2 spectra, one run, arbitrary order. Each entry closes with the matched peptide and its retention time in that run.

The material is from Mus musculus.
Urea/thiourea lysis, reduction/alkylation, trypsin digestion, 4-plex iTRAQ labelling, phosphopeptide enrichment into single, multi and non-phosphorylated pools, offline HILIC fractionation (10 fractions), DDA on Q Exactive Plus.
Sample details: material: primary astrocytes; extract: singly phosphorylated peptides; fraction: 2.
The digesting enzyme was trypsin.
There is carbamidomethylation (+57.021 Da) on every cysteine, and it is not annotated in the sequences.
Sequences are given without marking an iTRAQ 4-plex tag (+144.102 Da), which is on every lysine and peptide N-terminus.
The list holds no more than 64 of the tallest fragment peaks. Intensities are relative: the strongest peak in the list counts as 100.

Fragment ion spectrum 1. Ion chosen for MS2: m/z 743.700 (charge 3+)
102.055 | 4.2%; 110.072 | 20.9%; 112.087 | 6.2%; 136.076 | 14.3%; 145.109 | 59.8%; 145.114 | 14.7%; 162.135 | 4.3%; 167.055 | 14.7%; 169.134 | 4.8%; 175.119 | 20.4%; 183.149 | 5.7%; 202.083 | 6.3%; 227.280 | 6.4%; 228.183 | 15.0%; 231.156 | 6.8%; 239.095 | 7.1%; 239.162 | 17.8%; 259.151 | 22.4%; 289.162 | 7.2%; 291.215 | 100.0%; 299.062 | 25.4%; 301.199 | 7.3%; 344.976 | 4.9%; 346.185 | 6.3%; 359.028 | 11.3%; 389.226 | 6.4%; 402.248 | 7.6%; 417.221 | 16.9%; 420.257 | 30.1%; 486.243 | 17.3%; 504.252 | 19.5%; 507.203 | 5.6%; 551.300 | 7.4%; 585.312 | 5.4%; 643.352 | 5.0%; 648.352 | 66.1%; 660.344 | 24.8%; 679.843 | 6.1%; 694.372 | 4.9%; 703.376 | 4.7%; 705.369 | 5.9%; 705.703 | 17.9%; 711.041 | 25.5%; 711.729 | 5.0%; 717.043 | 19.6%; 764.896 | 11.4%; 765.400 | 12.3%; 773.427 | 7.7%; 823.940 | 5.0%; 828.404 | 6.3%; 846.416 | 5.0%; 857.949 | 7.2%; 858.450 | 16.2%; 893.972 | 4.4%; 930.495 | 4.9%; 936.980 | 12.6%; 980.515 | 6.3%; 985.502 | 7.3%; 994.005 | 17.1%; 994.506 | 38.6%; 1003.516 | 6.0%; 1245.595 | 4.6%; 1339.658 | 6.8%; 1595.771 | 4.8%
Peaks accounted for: 291.215 y1+ +K | 420.257 y2+ +E | 551.300 y3+ +M | 648.352 y4+ +P | 259.151 b1+ +N | 346.185 b2+ +S | 417.221 b3+ +A | 504.252 b4+ +S | 660.344 b6+ +VG | 773.427 b7+ +I | 643.352 b11++ | 402.248 y2-H2O+ | 846.416 y6-H3PO4+ | 1245.595 y9-H3PO4+ | 679.843 y10-H3PO4++ | 764.896 y12-H3PO4++ | 857.949 y14-H3PO4++ | 936.980 y16-H3PO4++ | 486.243 b4-H2O+ | 585.312 b5-H2O+ | 231.156 a1+ | 389.226 a3+ | 711.041 precursor-H3PO4+++ | 102.055 immonium E | 112.087 immonium R-NH3 | 145.109 tag ion | 765.400 y12-H3PO4++ 13C
Best match: NSASVGIIQRDES[+79.9663]PMEK, 0.99
Recorded at 87.7 min

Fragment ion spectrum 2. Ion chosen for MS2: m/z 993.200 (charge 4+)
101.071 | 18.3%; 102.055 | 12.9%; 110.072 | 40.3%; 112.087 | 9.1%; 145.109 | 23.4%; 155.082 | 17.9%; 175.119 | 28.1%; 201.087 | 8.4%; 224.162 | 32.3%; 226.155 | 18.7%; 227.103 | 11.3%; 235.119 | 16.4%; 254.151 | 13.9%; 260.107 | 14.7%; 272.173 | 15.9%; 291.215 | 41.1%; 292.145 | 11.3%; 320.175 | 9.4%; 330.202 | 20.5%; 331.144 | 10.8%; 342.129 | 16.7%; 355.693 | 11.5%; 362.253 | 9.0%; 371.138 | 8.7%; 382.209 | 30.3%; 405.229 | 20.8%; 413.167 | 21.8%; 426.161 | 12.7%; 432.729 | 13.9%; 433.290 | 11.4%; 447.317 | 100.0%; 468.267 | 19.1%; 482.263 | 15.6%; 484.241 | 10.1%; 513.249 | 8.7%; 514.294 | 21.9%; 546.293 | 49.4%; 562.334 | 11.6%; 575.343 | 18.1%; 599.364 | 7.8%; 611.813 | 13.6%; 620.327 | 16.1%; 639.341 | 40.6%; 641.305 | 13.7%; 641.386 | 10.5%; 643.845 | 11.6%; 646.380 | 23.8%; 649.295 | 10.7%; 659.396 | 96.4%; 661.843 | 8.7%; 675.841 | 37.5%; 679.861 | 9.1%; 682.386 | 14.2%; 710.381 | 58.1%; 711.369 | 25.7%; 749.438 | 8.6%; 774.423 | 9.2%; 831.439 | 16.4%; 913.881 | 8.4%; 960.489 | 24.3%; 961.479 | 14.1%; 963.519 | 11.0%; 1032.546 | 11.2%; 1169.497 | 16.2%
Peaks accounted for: 175.119 y1+ +R | 447.317 y2+ +K | 224.162 y2++ | 659.396 y4+ +PD | 330.202 y4++ | 774.423 y5+ +D | 960.489 y7+ +GE | 292.145 b1+ +M[+15.9949] | 405.229 b2+ +L | 639.341 b4+ +PH | 320.175 b4++ | 710.381 b5+ +A | 355.693 b5++ | 432.729 b7++ +PG | 963.519 b8+ +V | 482.263 b8++ | 546.293 b9++ +Q | 611.813 b10++ +M | 675.841 b11++ +Q | 711.369 b12++ +A | 641.386 y4-H2O+ | 913.881 y15-H3PO4++ | 1169.497 y20-H3PO4++ | 575.343 b4-CH4SO+ | 646.380 b5-CH4SO+ | 682.386 a5+ | 155.082 PG internal | 227.103 PE internal | 235.119 PH internal | 254.151 PGV internal | 260.107 QM internal | 331.144 MQA internal | 342.129 PED internal | 382.209 PGVQ internal | 413.167 PEDA internal | 513.249 PGVQM internal | 641.305 PGVQMQ internal | 649.295 PEDAVH internal | 101.071 immonium Q | 102.055 immonium E | 110.072 immonium H | 112.087 immonium R-NH3 | 145.109 tag ion
Best match: M[+15.9949]LPHAPGVQMQAIPEDAVHEDS[+79.9663]GDEDGEDPDKR, 0.99
Recorded at 103.1 min